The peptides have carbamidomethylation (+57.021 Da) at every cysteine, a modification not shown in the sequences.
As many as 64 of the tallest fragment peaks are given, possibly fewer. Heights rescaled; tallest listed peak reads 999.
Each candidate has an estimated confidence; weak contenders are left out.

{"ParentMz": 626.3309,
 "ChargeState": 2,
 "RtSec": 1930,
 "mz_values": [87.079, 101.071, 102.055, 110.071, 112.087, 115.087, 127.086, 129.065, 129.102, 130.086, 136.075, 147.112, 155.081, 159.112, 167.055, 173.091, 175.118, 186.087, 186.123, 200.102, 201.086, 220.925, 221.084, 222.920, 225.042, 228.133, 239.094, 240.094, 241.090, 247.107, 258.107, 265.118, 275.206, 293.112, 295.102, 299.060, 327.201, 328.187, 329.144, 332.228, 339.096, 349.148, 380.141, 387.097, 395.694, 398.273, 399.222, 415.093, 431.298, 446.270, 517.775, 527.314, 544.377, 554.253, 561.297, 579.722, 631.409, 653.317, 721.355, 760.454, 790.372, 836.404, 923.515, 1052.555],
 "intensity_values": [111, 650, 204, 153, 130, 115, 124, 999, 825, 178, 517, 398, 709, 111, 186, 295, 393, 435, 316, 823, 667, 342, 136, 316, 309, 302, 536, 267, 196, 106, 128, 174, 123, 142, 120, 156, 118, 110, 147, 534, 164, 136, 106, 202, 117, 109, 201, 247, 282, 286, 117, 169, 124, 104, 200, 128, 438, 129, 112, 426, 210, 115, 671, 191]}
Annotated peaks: 147.112: y(1), 275.206: y(2), 332.228: y(3), 431.298: y(4), 544.377: y(5), 631.409: y(6), 760.454: y(7), 923.515: y(8), 1052.555: y(9), 129.065: b(2), 200.102: b(3), 329.144: b(4), 129.102: y(1)-H2O, 130.086: y(1)-NH3, 517.775: y(9)-H2O++, 101.071: a(2), 380.141: int. YES, 398.273: int. LVGK, 102.055: immonium E, 136.075: immonium Y
Possible sequences:
1. GAAEYESLVGKK (confidence 99%)
Mods: none
Theoretical neutral mass: 1250.6507 Da
Mass error: -2.7 ppm
Share of listed intensity explained: 45%
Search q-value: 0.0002
Protein: Uncharacterized protein (NITMOv2_3298, A0A0K2GFG2)
Taxon: Nitrospira moscoviensis
Residues whose order the peaks leave open: G1-A2

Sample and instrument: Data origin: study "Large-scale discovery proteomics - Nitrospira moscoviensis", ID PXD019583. The sample comes from Nitrospira moscoviensis. Recorded for this sample: run type: fraction series; strain: M-1; genome: NZ_CP011801.1; material: cells; medium: NOB mineral salts medium with nitrite; setting: membrane bioreactor, steady state; extract: soluble protein fraction, high pH reversed-phase fractionated; fraction: high pH fraction 3. Proteins were digested with trypsin. Source instrument: Q Exactive.